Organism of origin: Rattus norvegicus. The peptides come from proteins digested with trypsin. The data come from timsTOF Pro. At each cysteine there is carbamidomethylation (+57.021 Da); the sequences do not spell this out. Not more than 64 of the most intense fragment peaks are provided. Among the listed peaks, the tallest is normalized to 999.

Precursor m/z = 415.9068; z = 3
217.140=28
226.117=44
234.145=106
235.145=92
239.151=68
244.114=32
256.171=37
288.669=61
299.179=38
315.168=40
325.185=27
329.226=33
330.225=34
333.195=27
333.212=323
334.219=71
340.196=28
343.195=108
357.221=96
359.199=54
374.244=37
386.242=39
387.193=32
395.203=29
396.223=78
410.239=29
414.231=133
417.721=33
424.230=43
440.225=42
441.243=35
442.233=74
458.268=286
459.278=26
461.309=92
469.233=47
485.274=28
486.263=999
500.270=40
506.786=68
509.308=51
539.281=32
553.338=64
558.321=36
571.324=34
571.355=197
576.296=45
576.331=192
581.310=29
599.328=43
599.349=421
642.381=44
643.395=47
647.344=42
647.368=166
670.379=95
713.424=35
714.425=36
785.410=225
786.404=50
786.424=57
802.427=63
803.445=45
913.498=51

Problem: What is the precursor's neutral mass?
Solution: The calculation (m/z − 1.00728) × 3 returns 1244.699 Da.

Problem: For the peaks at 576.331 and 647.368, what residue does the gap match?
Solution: With a residue mass of 71.037, alanine (A) matches the gap of 71.037.

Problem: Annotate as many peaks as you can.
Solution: 234.15 [y_2] | 239.15 [b_2-NH3] | 256.17 [b_2] | 288.67 [y_5(2+)] | 329.23 [a_3] | 333.21 [y_3] | 340.20 [b_3-NH3] | 343.20 [internal DKV] | 357.22 [b_3] | 387.19 [internal RTE] | 410.24 [p-NH3(3+)] | 414.23 [internal ADKV] | 458.27 [a_4] | 461.31 [y_4] | 469.23 [b_4-NH3] | 486.26 [b_4] | 506.79 [b_9(2+)] | 558.32 [y_5-H2O] | 571.36 [a_5] | 576.33 [y_5] | 599.35 [b_5] | 647.37 [y_6] | 670.38 [b_6] | 785.41 [b_7] | 913.50 [b_8]

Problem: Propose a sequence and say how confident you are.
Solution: VRTELADKVSK, 0.99

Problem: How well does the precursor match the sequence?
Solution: The calculated m/z equals 415.9102; accordingly, the error equals -8.2 ppm.

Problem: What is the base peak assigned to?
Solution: The ion observed at m/z 486.263 is b_4. It represents the first 4 residues (VRTE), charge 1+.